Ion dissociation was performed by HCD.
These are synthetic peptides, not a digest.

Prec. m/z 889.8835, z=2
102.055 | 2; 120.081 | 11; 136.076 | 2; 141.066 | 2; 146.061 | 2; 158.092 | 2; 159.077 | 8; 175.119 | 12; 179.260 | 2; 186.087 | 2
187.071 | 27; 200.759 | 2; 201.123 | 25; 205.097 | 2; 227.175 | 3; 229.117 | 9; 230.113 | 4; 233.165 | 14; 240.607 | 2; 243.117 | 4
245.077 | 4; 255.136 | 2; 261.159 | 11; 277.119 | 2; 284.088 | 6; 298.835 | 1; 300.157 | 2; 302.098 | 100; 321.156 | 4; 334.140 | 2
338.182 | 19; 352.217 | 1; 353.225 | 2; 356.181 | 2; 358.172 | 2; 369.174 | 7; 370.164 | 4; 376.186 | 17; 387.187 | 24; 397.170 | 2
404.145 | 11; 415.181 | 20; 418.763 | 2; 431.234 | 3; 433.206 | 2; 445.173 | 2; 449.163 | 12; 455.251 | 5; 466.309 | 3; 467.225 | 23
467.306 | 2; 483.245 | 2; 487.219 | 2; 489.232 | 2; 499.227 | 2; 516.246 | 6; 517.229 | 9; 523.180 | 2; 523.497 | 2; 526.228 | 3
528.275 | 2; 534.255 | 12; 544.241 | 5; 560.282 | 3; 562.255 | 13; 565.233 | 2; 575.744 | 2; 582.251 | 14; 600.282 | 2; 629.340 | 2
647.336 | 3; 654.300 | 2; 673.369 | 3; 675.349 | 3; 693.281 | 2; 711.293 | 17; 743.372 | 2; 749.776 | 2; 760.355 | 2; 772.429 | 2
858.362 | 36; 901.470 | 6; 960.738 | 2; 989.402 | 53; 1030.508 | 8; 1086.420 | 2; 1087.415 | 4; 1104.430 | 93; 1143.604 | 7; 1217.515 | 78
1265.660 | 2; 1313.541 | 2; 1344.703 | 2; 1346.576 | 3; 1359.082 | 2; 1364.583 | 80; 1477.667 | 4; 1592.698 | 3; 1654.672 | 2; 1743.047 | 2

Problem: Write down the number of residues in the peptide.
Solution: A total of 14 residues.

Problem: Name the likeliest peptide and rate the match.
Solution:
#1 GEDIFLDMFEDEYR | almost certain, 99%

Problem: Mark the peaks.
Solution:
302.098 b3
1104.430 y8
1364.583 y10
1217.515 y9
989.402 y7
858.362 y6
187.071 b2
201.123 internal DI-CO
387.187 a4
467.225 y3
415.181 b4
338.182 y2
376.186 internal DIF
711.293 y5
582.251 y4
233.165 internal IF-CO
562.255 b5
534.255 a5
175.119 y1
120.081 imm(F)
261.159 internal IF
229.117 internal DI
159.077 a2
284.088 b3-H2O
544.241 b5-H2O
1477.667 y11
245.077 internal ED
321.156 y2-NH3
1346.576 y10-H2O
1592.698 y12
693.281 y5-H2O
277.119 internal FE
397.170 b4-H2O
158.092 y1-NH3
102.055 imm(E)
1086.420 y8-H2O
136.076 imm(Y)

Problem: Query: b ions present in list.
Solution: b2, b3, b4 and b5.